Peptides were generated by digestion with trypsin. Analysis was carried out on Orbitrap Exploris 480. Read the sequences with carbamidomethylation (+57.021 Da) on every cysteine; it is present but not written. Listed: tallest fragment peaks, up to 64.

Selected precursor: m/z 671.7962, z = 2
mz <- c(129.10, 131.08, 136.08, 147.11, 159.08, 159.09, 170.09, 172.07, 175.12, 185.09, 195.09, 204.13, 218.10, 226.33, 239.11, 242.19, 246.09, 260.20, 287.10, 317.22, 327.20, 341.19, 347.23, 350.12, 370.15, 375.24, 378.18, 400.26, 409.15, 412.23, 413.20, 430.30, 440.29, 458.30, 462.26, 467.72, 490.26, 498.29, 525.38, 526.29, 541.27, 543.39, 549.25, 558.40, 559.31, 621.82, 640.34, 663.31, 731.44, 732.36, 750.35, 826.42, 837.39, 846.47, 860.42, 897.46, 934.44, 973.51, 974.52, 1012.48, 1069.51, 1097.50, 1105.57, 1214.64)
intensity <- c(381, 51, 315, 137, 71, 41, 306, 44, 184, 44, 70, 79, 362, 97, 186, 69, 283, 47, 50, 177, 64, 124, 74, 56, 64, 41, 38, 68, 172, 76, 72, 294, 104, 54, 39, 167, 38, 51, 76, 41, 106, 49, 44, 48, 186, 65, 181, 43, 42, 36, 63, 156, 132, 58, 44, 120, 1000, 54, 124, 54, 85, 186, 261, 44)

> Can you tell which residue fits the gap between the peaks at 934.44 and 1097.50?
The step is 163.06; tyrosine (Y) has residue mass 163.06 and matches it.

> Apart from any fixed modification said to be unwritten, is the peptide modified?
No, nothing to report.

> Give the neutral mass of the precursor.
1341.578 Da, the result of (m/z minus 1.00728) times 2.

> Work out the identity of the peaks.
934.44 (y8); 218.10 (a2); 136.08 (imm. Y); 246.09 (b2); 1097.50 (y9); 175.12 (y1); 409.15 (b3); 467.72 (y8²⁺); 837.39 (y7); 750.35 (y6); 549.25 (y9²⁺); 663.31 (y5)

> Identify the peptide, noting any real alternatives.
NMYPSSSHYTR [0.99]
Probably co-isolated: ASNGDAWVEAHGK (2+, m/z 671.31): 147.11 (y1); 159.08 (b2); 204.13 (y2); 341.19 (y3); 412.23 (y4); 541.27 (y5); 640.34 (y6); 826.42 (y7); 897.46 (y8); 1012.48 (y9); 1069.51 (y10)